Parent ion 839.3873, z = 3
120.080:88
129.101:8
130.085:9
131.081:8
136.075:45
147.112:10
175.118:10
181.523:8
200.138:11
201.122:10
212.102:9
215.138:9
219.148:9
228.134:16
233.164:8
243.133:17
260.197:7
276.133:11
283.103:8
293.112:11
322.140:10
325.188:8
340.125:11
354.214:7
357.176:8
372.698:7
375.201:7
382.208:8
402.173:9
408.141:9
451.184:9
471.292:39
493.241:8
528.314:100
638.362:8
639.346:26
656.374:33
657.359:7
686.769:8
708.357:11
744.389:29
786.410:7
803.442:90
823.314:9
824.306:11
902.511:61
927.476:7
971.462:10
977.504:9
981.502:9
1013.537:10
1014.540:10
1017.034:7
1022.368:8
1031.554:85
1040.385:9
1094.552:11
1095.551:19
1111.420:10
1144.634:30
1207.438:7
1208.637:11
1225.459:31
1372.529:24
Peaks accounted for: y1 +K at 147.112; y2 +L at 260.197; y4 +PN at 471.292; y5 +G at 528.314; y6 +Q at 656.374; y7 +F at 803.442; y8 +V at 902.511; y9 +E at 1031.554; y10 +L at 1144.634; b3 +SAY at 322.140; b4 +E at 451.184; b7 +DQ[Deamidated]E at 824.306; b9 +SE at 1040.385; b10 +A at 1111.420; b11 +N at 1225.459; b12 +F at 1372.529; y1-H2O at 129.101; y1-NH3 at 130.085; y6-NH3 at 639.346; y7-NH3 at 786.410; y9-H2O at 1013.537; y9-NH3 at 1014.540; b9-H2O at 1022.368; b11-H2O at 1207.438; a2 at 131.081; internal NL-CO at 200.138; internal PN at 212.102; internal LE-CO at 215.138; internal NL at 228.134; internal LE at 243.133; internal FQ at 276.133; internal YE at 293.112; internal PNL at 325.188; internal NFL at 375.201; internal GPNL at 382.208; internal YED at 408.141; Imm-F at 120.080; Imm-Y at 136.075
Hits:
1) SAYEDQ[Deamidated]ESEANFLEVFQGPNLK [60%]
2) SAYEDQESEAN[Deamidated]FLEVFQGPNLK [30%]

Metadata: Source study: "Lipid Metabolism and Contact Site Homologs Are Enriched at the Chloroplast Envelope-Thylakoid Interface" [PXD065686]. Sample origin: Lathyrus oleraceus. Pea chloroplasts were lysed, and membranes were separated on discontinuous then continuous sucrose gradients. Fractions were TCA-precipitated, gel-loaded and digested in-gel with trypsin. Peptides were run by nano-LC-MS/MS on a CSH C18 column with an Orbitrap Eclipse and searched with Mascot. Conditions of this sample: material: chloroplast membrane fraction; extract: sucrose gradient membrane fraction, in-gel tryptic digest. The proteins had been digested by trypsin. Mass spectrometer used: Orbitrap Eclipse.